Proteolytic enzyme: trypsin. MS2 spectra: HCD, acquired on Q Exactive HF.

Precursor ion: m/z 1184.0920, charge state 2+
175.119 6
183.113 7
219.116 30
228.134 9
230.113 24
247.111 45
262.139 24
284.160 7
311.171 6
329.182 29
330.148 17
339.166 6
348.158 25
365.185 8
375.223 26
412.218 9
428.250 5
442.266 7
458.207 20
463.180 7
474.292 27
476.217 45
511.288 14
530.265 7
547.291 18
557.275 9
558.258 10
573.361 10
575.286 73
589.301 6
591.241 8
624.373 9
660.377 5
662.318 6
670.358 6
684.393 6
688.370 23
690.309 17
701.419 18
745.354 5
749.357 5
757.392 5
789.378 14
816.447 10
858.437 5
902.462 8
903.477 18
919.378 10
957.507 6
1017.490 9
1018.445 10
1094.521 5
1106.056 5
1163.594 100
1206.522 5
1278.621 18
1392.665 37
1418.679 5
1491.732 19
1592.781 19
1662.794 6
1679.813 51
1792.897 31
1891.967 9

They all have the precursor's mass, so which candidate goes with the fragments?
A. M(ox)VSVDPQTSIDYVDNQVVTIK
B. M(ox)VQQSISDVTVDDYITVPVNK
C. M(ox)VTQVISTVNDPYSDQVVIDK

Answer: C

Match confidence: firm, 99%
Assignments:
b2-CH4SO 183.113
a2 219.116
int. QV 228.134
int. TQ 230.113
b2 247.111
y2 262.139
b3-CH4SO 284.160
int. VTQ-H2O 311.171
int. VTQ 329.182
b3-H2O 330.148
b3 348.158
y3 375.223
b4-CH4SO 412.218
int. VTQV 428.250
int. TQVI 442.266
b4-H2O 458.207
int. DPYS 463.180
y4 474.292
b4 476.217
b5-CH4SO 511.288
a5 547.291
b5-H2O 557.275
b5-NH3 558.258
y5 573.361
b5 575.286
int. PYSDQ 591.241
b6-CH4SO 624.373
a6 660.377
b6-H2O 670.358
y6-NH3 684.393
b6 688.370
int. PYSDQV 690.309
y6 701.419
b7-H2O 757.392
y7 816.447
b8-H2O 858.437
y8 903.477
b9-H2O 957.507
y10 1163.594
y11 1278.621
y12 1392.665
y13 1491.732
y14 1592.781
y15-NH3 1662.794
y15 1679.813
y16 1792.897
y17 1891.967